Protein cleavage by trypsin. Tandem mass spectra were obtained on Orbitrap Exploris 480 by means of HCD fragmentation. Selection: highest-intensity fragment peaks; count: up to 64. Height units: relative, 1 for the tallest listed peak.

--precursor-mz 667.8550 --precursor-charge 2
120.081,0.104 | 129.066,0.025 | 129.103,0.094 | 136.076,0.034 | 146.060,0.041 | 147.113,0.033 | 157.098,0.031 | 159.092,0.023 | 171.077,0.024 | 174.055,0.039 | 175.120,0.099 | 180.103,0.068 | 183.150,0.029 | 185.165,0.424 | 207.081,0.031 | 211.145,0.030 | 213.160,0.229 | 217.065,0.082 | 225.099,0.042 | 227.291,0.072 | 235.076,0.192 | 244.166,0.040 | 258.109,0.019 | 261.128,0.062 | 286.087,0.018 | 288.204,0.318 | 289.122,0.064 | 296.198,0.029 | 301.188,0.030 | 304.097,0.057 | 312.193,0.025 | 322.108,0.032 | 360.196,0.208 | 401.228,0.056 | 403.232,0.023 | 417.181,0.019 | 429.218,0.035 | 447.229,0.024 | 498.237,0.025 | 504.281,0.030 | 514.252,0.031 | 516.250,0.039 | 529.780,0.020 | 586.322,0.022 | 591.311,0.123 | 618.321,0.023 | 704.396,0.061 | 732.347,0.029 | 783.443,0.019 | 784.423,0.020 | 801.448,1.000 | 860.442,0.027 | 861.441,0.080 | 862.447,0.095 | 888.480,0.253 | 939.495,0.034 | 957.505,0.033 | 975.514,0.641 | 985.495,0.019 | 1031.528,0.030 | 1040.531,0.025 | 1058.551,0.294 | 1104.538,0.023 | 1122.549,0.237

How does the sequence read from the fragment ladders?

For the precursor at m/z 667.8550 in charge state 2+, the neutral mass is 1333.695 Da.

y series from the C-terminal end, starting value H2O + H+ (19.018):
y1 175.120: +156.102 = R
y2 288.204: +113.084 = L/I
y3 403.232: +115.028 = D
y4 504.281: +101.049 = T
y5 591.311: +87.030 = S
y6 704.396: +113.085 = L/I
y7 801.448: +97.052 = P
y8 888.480: +87.032 = S
y9 975.514: +87.034 = S
y10 1122.549: +147.035 = M(+15.99)
Taking the last y ion from MH+ leaves 212.15 = a gap that fits L/I + V (order open)

b series, N-terminal residue first, counted from a proton (1.007):
b2 213.160: +212.153 = a gap that fits L/I + V (order open)
b3 360.196: +147.036 = M(+15.99)
b4 447.229: +87.033 = S

These singly charged ions give only part of the sequence: (212.153 Da)M[Oxidation]SSPLSTDLR. Mass does not tell L from I, so L stands for either.

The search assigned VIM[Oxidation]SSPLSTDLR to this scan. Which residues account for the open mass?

VI accounts for the 212.153 gap (calc. 212.152).
Peptide mass: 1333.691 Da (calculated).

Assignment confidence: 0.99
Ion assignments: 801.448 [y7], 975.514 [y9], 185.165 [a2], 288.204 [y2], 1058.551 [y10-CH4SO], 888.480 [y8], 1122.549 [y10], 213.160 [b2], 360.196 [b3], 235.076 [internal M[Oxidation]S], 591.311 [y5], 175.120 [y1], 217.065 [internal M[Oxidation]S-H2O], 261.128 [internal IM[Oxidation]], 704.396 [y6], 304.097 [internal M[Oxidation]SS-H2O], 401.228 [y7++], 516.250 [b5-H2O], 429.218 [b4-H2O], 957.505 [y9-H2O], 322.108 [internal M[Oxidation]SS], 207.081 [internal M[Oxidation]S-CO], 514.252 [internal PLSTD], 211.145 [internal PL], 504.281 [y4], 296.198 [b3-CH4SO], 183.150 [internal PL-CO], 447.229 [b4], 403.232 [y3], 1104.538 [y10-H2O], 618.321 [y11++], 586.322 [y11-CH4SO++], 784.423 [y7-NH3], 783.443 [y7-H2O]